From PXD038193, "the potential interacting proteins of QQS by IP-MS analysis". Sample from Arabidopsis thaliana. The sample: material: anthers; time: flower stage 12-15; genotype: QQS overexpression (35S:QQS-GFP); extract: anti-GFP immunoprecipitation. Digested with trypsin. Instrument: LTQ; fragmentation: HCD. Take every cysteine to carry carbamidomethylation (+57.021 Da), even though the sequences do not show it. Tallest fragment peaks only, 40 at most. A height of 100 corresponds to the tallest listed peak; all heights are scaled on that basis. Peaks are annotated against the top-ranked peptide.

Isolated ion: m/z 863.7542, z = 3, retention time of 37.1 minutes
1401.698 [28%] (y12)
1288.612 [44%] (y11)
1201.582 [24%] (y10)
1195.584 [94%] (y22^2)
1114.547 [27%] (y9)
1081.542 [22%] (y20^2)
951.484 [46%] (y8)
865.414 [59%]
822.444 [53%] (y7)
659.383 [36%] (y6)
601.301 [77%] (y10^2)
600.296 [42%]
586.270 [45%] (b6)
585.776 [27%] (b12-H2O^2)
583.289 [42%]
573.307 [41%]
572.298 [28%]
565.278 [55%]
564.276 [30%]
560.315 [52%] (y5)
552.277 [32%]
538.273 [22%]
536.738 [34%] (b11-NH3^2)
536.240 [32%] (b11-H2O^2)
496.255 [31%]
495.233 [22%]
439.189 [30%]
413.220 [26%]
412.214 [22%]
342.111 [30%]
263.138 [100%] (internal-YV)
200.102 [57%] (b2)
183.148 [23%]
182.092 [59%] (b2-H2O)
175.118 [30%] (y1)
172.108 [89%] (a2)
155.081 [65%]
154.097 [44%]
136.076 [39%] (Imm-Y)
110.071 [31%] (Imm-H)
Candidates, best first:
* QAPMGTGTHHAVLSSYEYVSQGLR [99%]
PTMs: none
Theoretical neutral mass: 2588.2442 Da
Error: -1.3 ppm
Explained intensity: 62%
Cleavages seen: 12 of 23
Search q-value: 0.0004
Neutral mass: 2588.241 Da
Termini: one end was not made by the enzyme
Stretches of unproven order: Q1-A2, P3-M4, G5-T6, G7-V12, S20-L23